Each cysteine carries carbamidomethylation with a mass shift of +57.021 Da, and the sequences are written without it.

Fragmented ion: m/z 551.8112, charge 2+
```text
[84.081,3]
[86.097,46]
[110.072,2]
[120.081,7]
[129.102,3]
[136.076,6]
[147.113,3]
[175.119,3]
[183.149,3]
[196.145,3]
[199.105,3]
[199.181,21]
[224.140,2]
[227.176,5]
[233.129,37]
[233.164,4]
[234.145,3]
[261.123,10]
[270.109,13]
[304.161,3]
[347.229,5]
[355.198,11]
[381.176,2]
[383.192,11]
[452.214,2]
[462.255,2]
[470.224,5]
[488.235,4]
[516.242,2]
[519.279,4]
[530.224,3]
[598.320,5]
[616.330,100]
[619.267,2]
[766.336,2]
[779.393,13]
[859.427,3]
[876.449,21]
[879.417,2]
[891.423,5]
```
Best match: ILPYPGDISK
Assignment confidence: 99%
Also possible: -
PTMs: none
Formula: C52H83N11O15
Monoisotopic mass: 1101.6070 Da
Intensity explained: 84%
Bonds covered: 8 of 9
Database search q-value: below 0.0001
Protein: Oxidoreductase, short chain dehydrogenase/reductase family protein (FUT82_04375, A0A0B7GW07)
Location: 56-65
Precursor neutral mass: 1101.608 Da
Order taken from the database: none
Peak assignments: 84.081 -> immonium K-NH3; 86.097 -> immonium L/I; 129.102 -> y1-H2O+; 136.076 -> immonium Y; 147.113 -> y1+; 199.181 -> a2+; 227.176 -> b2+; 233.129 -> PY-CO internal; 234.145 -> y2+; 261.123 -> PY internal; 270.109 -> PGD internal; 347.229 -> y3+; 383.192 -> PGDI internal; 462.255 -> y4+; 470.224 -> PGDIS internal; 519.279 -> y5+; 530.224 -> PYPGD internal; 598.320 -> y6-H2O+; 616.330 -> y6+; 779.393 -> y7+; 859.427 -> y8-NH3+; 876.449 -> y8+

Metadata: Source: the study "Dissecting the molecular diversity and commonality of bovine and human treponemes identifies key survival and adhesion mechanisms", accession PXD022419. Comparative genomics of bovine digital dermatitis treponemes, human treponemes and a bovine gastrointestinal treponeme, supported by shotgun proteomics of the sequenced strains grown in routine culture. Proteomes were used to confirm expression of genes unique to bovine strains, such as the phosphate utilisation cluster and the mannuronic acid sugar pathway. Recorded for this sample: organism: Treponema phagedenis; material: cell pellet. Cleavage enzyme: trypsin. Source instrument: Q Exactive.